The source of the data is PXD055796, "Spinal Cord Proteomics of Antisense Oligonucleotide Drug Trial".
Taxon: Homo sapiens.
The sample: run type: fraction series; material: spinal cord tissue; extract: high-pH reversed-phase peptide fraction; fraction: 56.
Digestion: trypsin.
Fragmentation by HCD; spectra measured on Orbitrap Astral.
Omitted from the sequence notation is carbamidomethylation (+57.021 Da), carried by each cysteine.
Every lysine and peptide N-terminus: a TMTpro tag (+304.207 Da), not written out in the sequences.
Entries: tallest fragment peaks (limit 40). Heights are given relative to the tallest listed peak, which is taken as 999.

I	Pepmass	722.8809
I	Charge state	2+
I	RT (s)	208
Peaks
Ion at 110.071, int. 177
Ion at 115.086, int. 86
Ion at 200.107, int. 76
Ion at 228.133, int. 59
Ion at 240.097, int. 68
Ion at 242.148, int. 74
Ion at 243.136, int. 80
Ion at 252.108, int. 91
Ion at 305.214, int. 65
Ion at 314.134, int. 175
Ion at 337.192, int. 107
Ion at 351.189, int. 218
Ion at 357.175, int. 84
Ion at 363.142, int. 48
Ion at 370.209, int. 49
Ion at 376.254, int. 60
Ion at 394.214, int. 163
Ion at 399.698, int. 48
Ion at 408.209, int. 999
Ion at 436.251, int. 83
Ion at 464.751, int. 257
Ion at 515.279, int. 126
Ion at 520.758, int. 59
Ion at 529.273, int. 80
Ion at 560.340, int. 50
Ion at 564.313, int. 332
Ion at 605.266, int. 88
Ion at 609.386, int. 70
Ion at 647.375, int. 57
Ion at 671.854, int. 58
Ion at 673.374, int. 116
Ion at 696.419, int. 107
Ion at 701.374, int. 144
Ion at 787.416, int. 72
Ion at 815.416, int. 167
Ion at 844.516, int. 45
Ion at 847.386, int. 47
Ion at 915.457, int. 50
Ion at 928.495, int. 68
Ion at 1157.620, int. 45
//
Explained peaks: b1 (436.251) | b2 (564.313) | b3 (701.374) | b4 (815.416) | b4²⁺ (408.209) | b5 (928.495) | b5²⁺ (464.751) | b6²⁺ (529.273) | y2-H2O (242.148) | y2-NH3 (243.136) | y3-H2O (370.209) | b4-NH3²⁺ (399.698) | b6-NH3²⁺ (520.758) | a3 (673.374) | a4 (787.416) | int(NL) (228.133) | int(HN) (252.108) | int(NLE) (357.175) | imm. H (110.071) | tag ion (305.214)
Sequences that fit:
1. MQHNLEQQI	confident
PTMs: only the fixed ones
Formula: C55[13C]7H102N16[15N]2O19S
Precursor mass error: +0.5 ppm
Explained intensity: 64%
Bonds covered: 6 of 8
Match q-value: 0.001
Observed mass: 1443.747 Da
Cleavage: one end was not made by the enzyme
Residues whose order the peaks leave open: Q7-I9